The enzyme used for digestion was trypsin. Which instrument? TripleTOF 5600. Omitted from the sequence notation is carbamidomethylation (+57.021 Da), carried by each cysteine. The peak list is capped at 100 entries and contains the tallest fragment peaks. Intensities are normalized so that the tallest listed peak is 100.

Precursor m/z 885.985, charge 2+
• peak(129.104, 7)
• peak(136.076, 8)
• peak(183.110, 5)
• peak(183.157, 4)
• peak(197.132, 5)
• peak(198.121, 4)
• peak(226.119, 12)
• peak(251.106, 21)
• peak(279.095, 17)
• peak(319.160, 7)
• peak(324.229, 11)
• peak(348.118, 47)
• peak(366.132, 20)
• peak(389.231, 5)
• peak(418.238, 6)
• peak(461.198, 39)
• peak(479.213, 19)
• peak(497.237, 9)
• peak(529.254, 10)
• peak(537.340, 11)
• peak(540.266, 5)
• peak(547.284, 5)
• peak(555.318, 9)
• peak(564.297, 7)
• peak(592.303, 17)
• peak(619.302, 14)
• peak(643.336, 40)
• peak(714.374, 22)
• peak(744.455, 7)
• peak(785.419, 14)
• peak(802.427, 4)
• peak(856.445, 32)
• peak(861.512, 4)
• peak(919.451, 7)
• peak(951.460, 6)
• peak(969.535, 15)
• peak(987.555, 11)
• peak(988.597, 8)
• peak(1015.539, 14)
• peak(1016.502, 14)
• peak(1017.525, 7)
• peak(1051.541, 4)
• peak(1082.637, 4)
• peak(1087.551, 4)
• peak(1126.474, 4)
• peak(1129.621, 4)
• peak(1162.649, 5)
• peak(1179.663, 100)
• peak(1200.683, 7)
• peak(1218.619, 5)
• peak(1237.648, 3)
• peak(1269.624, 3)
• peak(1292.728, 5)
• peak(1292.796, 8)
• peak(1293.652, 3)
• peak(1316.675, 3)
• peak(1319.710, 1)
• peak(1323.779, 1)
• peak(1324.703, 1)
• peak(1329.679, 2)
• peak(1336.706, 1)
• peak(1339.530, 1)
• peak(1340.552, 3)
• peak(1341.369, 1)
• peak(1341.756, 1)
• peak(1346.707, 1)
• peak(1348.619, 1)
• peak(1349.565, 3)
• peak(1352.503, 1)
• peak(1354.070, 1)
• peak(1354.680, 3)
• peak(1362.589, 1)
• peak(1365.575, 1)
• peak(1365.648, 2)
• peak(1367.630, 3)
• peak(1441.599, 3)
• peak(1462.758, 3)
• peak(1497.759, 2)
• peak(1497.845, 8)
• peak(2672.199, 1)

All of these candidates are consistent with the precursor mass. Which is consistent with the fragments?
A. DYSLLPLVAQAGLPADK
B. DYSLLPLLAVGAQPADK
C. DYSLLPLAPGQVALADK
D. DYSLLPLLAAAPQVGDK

D, i.e. DYSLLPLLAAAPQVGDK. Totals of matched b and y ions: 9 for A, 11 for B, 8 for C and 14 for D.

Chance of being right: 0.99
Assignments:
  1179.66 y12
  348.12 b3-18
  643.34 y6
  461.20 b4-18
  856.45 y9
  714.37 y7
  251.11 a2
  366.13 b3
  479.21 b4
  279.10 b2
  592.30 b5
  969.54 y10
  785.42 y8
  226.12 int(PQ)
  537.34 int(PLLAAA)
  324.23 int(LLP)
  529.25 y5-17
  497.24 int(PQVGD)
  136.08 imm(Y)
  319.16 y3
  564.30 a5
  418.24 y4
  1162.65 y12-17
  802.43 b7
  1082.64 y11
  1336.71 b13-17